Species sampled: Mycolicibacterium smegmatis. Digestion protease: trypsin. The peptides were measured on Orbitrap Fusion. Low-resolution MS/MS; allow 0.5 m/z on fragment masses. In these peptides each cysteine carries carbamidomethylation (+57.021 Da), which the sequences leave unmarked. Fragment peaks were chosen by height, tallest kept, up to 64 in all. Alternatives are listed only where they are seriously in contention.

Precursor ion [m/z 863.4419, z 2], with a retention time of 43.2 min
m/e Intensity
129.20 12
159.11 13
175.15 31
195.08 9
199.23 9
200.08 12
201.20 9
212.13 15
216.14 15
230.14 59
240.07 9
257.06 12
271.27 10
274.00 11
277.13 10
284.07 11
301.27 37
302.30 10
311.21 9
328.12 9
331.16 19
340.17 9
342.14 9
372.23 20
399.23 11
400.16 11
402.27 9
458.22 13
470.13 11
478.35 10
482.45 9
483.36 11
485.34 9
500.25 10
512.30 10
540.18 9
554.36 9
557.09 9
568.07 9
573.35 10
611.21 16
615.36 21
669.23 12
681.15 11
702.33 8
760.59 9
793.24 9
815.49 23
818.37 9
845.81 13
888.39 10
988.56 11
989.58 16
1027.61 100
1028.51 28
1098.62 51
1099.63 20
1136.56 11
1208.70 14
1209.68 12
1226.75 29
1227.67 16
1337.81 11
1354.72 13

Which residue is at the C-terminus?
Arginine [R].

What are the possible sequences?
TQAAQQAPDAEVVIER
Estimated confidence: very high

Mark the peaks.
175.15 y1 | 212.13 b2-H2O | 230.14 b2 | 284.07 b3-NH3 | 301.27 b3 | 372.23 b4 | 399.23 y3-H2O | 500.25 b5 | 615.36 y5 | 815.49 y7 | 1027.61 y9 | 1028.51 y9 M+1 | 1098.62 y10 | 1099.63 y10 M+1 | 1208.70 y11-H2O | 1226.75 y11 | 1227.67 y11 M+1 | 1354.72 y12

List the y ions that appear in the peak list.
y1, y5, y7, y9, y10, y11 and y12.

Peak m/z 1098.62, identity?
You are looking at y10 at m/z 1098.62, which corresponds to the last 10 residues (APDAEVVIER), charge 1+.